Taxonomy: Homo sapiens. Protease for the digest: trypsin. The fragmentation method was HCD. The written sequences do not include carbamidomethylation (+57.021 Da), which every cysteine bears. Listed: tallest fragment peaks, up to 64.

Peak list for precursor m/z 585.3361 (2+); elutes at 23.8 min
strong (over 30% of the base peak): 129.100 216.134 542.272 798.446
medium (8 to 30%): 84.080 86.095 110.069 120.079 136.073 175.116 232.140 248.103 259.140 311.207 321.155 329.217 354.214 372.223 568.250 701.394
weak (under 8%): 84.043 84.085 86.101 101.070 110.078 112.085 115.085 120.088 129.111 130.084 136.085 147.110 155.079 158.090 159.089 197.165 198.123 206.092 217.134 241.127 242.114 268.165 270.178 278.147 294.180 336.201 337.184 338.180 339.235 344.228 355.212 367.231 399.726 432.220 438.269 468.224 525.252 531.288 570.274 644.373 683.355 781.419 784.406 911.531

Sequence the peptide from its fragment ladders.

Since the precursor at m/z 585.3361 has charge 2+, its neutral mass is 1168.658 Da.

The y series is read from the C-terminus and starts from water plus a proton (19.018):
y1 175.116: +156.098 = R
y2 232.140: +57.024 = G
y4 432.220: +200.080 = a gap, perhaps A + E
y5 531.288: +99.068 = V
y6 644.373: +113.085 = L/I
y7 701.394: +57.021 = G
y8 798.446: +97.052 = P
y9 911.531: +113.085 = L/I
Step from the final y ion to the whole peptide (MH+): 258.13 = unidentified residues

b series, N-terminal end first, starting from the mass of a proton (1.007):
b? 259.140: +258.133 = unidentified residues
b? 372.223: +113.083 = L/I

From these steps alone: [258.133]LPGLV[200.080]GR. L is written for L/I.

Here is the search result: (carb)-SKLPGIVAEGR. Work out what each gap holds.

258.133 = (carb)-SK (calculated 258.133)
200.080 = AE (calculated 200.080)
Total: 1168.656 Da calculated, 1168.658 Da from the precursor.

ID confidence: almost certain, 99%
Marked peaks:
175.116,y1
232.140,y2
432.220,y4
531.288,y5
644.373,y6
701.394,y7
798.446,y8
399.726,y8^2
911.531,y9
259.140,b2
372.223,b3
158.090,y1-NH3
781.419,y8-NH3
241.127,b2-H2O
242.114,b2-NH3
354.214,b3-H2O
344.228,a3
268.165,internal LPG
367.231,internal PGIV
438.269,internal PGIVA
84.043,immonium E-H2O
84.080,immonium K-NH3
86.095,immonium L/I